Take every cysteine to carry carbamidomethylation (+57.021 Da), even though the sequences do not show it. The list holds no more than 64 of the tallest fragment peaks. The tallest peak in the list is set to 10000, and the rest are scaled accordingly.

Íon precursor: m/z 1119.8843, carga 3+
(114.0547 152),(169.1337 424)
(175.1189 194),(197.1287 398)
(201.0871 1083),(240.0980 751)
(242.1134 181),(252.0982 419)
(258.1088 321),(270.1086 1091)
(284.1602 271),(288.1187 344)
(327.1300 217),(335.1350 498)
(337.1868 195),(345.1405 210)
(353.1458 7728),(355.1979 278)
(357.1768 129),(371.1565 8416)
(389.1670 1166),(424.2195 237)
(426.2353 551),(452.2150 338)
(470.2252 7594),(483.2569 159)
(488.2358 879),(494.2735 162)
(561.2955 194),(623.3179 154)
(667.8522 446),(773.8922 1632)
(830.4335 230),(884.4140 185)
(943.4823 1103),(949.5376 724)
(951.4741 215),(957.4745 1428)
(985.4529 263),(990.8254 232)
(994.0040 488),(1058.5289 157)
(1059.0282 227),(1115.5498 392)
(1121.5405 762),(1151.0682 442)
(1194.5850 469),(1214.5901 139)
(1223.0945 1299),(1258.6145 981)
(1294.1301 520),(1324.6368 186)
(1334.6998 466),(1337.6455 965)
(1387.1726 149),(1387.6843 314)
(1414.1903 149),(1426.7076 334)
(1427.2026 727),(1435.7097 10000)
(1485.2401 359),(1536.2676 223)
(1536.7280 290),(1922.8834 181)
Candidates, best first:
#1 (ac)-ASSTVPVSAAGSANETPEIPDNVGDWLRGVYR, probability 99%
Modifications: acetylation on the N-terminus
Theoretical neutral mass: 3356.6273 Da
Precursor mass error: +1.1 ppm
Cleavages seen: 23 of 31
Taxon: Homo sapiens
Observed mass: 3356.631 Da
Order not fixed by the main ion series: P17-E18, P20-D21, N22-V23, G24-D25, W26-R28, G29-Y31
Identified fragments: b1 (114.05), int VP-CO (169.13), y1 (175.12), int VP (197.13), b2 (201.09), b3-H2O (270.11), int PVS (284.16), b3 (288.12), int PDN (327.13), int NET (345.14), int PVSA (355.20), b4-H2O (371.16), b4 (389.17), int PVSAA (426.24), b5-H2O (470.23), int PVSAAG (483.26), b5 (488.24), y4 (494.27), y9(2+) (561.30), y11(2+) (667.85), y13(2+) (773.89), y14(2+) (830.43), y16(2+) (943.48), y7 (949.54), y17(2+) (994.00), y18(2+) (1058.53), y18(2+) isotope (1059.03), y19(2+) (1115.55), y20(2+) (1151.07), y21(2+) (1194.59), y22-NH3(2+) (1214.59), y22(2+) (1223.09), y23(2+) (1258.61), y24(2+) (1294.13), y11 (1334.70), y25(2+) (1337.65), y26(2+) (1387.17), y26(2+) isotope (1387.68), y27-H2O(2+) (1426.71), y27-NH3(2+) (1427.20), y27(2+) (1435.71), y28(2+) (1485.24)

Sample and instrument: The specimen is from Homo sapiens. Sample conditions: strain: K562; material: nuclear fraction; extract: total protein; method: nanoLC-MS/MS Q Exactive Plus, data-dependent. The protease here was trypsin. Fragmentation technique: HCD.